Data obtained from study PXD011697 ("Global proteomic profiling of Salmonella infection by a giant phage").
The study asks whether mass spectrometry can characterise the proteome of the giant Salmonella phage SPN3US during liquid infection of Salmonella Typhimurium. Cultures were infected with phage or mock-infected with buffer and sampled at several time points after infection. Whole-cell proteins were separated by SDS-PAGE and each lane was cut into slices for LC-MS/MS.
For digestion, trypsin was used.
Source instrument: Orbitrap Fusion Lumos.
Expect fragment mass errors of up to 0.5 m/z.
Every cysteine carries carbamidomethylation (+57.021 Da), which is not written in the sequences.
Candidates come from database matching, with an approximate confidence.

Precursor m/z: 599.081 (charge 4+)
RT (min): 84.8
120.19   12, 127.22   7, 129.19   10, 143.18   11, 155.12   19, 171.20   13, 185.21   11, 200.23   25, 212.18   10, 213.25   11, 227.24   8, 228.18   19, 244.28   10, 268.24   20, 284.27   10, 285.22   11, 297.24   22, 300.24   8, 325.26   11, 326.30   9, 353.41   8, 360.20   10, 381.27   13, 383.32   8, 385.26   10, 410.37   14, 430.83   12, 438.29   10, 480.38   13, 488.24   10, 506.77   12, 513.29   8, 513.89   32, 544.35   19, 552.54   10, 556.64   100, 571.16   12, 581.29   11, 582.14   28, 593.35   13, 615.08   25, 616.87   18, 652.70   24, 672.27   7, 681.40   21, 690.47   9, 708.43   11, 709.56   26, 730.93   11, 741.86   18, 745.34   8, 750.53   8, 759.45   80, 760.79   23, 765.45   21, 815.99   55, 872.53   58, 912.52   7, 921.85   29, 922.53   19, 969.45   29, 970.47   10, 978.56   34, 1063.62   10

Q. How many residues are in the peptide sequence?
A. It contains 22 residues.

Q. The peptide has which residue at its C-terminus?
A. R = arginine.

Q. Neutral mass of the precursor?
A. Neutral mass: 2392.295 Da; formula: (m/z − 1.00728) × 4.

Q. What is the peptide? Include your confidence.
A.
  IGPGLLVLLGVEKEDDEQKANR [secure, 99%]

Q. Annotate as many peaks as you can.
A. y13++ (759.45); y15++ (872.53); y14++ (815.99); y17++ (978.56); y16++ (921.85); a4 (297.24); y11++ (681.40); b3 (268.24); y10++ (616.87); b2 (171.20); y7++ (430.83); y13+++ (506.77); b12++ (581.29); y12++ (730.93); b4 (325.26); a2 (143.18); y19++ (1063.62); y4 (488.24); y3 (360.20); b5 (438.29); y6 (745.34); y13-H2O++ (750.53); y11-H2O++ (672.27)

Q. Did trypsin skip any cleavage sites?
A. Cleavage did not occur after K13 and K19; the total is 2.

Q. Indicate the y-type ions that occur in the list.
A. y3, y4, y6, y7, y10, y11, y12, y13, y14, y15, y16, y17 and y19.

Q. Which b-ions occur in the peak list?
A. b2, b3, b4, b5 and b12.